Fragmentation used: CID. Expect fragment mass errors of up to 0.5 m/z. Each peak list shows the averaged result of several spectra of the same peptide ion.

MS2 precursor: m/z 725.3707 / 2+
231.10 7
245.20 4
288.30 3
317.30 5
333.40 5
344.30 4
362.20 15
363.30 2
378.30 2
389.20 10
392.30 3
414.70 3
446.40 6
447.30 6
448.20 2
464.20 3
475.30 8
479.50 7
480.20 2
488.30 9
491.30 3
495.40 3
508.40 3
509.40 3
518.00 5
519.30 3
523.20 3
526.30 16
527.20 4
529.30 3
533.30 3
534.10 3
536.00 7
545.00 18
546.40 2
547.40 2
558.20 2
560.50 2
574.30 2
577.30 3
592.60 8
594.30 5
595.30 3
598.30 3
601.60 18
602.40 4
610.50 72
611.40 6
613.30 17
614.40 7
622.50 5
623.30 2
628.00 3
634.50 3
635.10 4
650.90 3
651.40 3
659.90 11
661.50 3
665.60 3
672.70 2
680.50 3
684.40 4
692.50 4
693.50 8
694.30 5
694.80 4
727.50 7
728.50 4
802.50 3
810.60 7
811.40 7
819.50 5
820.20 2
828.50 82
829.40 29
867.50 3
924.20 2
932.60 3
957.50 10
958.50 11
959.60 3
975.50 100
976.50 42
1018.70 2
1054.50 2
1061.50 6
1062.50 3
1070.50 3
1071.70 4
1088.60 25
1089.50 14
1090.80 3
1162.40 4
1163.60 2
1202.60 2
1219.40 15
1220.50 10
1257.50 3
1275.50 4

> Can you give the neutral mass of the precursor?
The value is 1448.727 Da, the product of (m/z − 1.00728) and 2.

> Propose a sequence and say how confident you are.
MVMLFTNSHTIR - confident, 99%

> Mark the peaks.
{"231.10": "b2", "288.30": "y2", "362.20": "b3", "363.30": "b3 M+1", "389.20": "y3", "475.30": "b4", "488.30": "y8++", "526.30": "y4", "527.20": "y4 M+1", "545.00": "y9++", "594.30": "a5", "601.60": "y10-H2O++", "610.50": "y10++", "613.30": "y5", "614.40": "y5 M+1", "659.90": "y11++", "811.40": "y7-NH3", "828.50": "y7", "829.40": "y7 M+1", "957.50": "y8-H2O", "958.50": "y8-NH3", "959.60": "y8-NH3 M+1", "975.50": "y8", "976.50": "y8 M+1", "1061.50": "b9", "1062.50": "b9 M+1", "1088.60": "y9", "1089.50": "y9 M+1", "1202.60": "y10-NH3"}

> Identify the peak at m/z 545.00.
The annotation at m/z 545.00 is y9++, which stands for the last 9 residues (LFTNSHTIR), charge 2+.

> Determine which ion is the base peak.
Assignment for m/z 975.50: y8, i.e. the last 8 residues (FTNSHTIR), charge 1+.